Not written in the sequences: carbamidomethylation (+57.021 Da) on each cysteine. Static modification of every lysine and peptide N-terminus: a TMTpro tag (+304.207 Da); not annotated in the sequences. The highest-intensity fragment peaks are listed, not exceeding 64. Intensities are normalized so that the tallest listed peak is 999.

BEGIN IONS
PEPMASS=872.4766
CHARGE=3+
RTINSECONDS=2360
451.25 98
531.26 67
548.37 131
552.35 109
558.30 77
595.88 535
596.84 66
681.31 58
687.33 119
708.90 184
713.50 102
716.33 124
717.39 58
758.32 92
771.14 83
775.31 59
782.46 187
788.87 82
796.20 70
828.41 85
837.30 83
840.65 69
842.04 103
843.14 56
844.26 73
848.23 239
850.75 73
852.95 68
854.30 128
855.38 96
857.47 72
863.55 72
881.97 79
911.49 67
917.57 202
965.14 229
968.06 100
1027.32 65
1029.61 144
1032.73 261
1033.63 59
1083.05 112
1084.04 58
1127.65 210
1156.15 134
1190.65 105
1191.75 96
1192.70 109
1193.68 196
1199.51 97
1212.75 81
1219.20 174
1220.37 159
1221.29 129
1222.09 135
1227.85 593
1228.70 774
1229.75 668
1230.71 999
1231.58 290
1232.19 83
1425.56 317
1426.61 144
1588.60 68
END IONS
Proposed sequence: GPVEAKPECQETETK
Match confidence: firm
Modified residues: only the fixed ones | Error: -0.5 ppm | Taxon: Homo sapiens | Measured neutral mass: 2614.408 Da | Residues the ladder does not order: P2-V3, P7-E8
Peak labels:
451.25 y1
552.35 y2
681.31 y3
782.46 y4
911.49 y5
1199.51 y7
1425.56 y9
713.50 y9++
965.14 y11++
1029.61 y12++
1127.65 y14++
558.30 b3
687.33 b4
758.32 b5
1190.65 b6
595.88 b6++
708.90 b8++
788.87 b9++
852.95 b10++
917.57 b11++
968.06 b12++
1032.73 b13++
1083.05 b14++
1191.75 b6 isotope
1426.61 y9 isotope

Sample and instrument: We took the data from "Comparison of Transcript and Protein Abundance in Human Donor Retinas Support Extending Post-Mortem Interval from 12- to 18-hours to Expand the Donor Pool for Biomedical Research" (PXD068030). The origin of the sample is Homo sapiens. The sample: material: retina (macular punch inferior to fovea); mixed in multiplex: post-mortem interval 12 h and 18 h, 7 donors; fraction: high pH fraction 23% acetonitrile. Digestion enzyme: trypsin. Spectra from Orbitrap Eclipse, fragmentation method CID. Fragment tolerance: 0.5 m/z.